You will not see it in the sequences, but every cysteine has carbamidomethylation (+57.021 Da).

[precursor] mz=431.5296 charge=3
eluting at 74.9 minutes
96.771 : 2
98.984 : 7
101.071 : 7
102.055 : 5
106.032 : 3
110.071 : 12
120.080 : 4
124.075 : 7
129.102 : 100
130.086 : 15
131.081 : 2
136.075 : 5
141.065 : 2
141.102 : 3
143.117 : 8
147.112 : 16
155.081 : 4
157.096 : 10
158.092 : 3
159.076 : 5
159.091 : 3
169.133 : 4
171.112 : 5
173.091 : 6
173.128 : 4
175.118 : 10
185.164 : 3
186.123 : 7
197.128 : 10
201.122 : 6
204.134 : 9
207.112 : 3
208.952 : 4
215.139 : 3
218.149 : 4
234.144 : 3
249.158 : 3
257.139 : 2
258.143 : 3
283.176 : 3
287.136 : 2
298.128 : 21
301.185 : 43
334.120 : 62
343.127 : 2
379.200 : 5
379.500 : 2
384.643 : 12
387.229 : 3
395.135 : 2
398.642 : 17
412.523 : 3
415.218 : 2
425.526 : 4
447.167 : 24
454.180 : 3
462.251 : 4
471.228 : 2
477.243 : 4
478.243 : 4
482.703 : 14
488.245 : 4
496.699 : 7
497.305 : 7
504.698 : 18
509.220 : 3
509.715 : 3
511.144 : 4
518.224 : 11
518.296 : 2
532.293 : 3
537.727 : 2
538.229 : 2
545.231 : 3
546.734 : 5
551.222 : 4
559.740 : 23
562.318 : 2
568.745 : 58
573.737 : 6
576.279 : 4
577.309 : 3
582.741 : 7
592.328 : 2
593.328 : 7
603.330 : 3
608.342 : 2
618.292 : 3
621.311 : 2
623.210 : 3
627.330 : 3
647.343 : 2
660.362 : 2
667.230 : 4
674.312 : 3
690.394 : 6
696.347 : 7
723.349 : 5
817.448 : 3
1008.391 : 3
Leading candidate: GVTGQADEPVPGK with a calcium ion in place of two protons (+37.947 Da); the site is not settled [0.90]
Measured neutral mass: 1291.567 Da
Fragment ions: a2 = 129.102, y11 2+ = 568.745, y3 = 301.185, y11-H2O 2+ = 559.740, y1 = 147.112, y1-NH3 = 130.086, y10 2+ = 518.224, b2 = 157.096, y2 = 204.134, imm(Q) = 101.071, y2-H2O = 186.123, y5 = 497.305, imm(E) = 102.055, parent-H2O 3+ = 425.526, b7 = 667.230, y10-H2O 2+ = 509.220, y10-NH3 2+ = 509.715, y3-H2O = 283.176, y5 2+ = 249.158, b3 = 258.143, y12 3+ = 412.523, y6-H2O = 608.342, y11 3+ = 379.500

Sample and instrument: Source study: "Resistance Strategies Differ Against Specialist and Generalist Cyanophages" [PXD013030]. Sample details: organism: Synechococcus; treatment: cyanophage infection. Protease for the digest: trypsin. The mass spectrometer used was Q Exactive, with HCD as the fragmentation method.